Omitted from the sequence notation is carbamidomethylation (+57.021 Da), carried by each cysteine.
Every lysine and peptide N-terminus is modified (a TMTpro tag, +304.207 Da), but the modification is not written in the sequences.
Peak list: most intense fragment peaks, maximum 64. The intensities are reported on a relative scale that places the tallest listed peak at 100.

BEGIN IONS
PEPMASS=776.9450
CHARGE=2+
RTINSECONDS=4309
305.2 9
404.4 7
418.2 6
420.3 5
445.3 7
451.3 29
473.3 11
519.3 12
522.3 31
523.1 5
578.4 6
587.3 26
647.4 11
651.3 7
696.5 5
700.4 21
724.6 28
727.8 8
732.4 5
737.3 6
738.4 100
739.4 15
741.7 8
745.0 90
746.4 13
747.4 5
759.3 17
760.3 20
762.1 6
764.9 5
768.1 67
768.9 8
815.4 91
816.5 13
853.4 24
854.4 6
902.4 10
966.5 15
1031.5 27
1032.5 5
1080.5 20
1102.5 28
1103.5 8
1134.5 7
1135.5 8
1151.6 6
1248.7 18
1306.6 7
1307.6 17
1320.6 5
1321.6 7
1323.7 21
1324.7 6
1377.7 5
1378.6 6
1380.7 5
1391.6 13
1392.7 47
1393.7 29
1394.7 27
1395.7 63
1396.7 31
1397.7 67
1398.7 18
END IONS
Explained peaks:
mz,ion
451.3,y1
522.3,y2
651.3,y3
738.4,y4
853.4,y5
966.5,y6
1080.5,y7
1151.6,y8
473.3,b2
587.3,b3
700.4,b4
815.4,b5
902.4,b6
1031.5,b7
1102.5,b8
418.2,y5-H2O²⁺
445.3,a2
768.1,prec-H2O²⁺
739.4,y4 13C
816.5,b5 13C
854.4,y5 13C
1032.5,b7 13C
1103.5,b8 13C
Match: PANLDSEAK (very high, 99%)
PTMs: only the fixed ones
Formula: C55[13C]14H115N13[15N]4O22
Error: +0.1 ppm
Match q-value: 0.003
Precursor neutral mass: 1551.875 Da
Order not fixed by the main ion series: none

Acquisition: Organism of origin: Homo sapiens. Conditions of this sample: strain: HEK293; material: streptavidin pulldown of cell lysate; extract: biotinylated proteins (BASU proximity labelling, streptavidin enrichment); mixed conditions: ZIKV sfRNA-BoxB or control RNA motif, Zika virus or mock infection. Digested with trypsin. Instrument and fragmentation method: Q Exactive HF, CID. Low-resolution MS/MS; allow 0.5 m/z on fragment masses.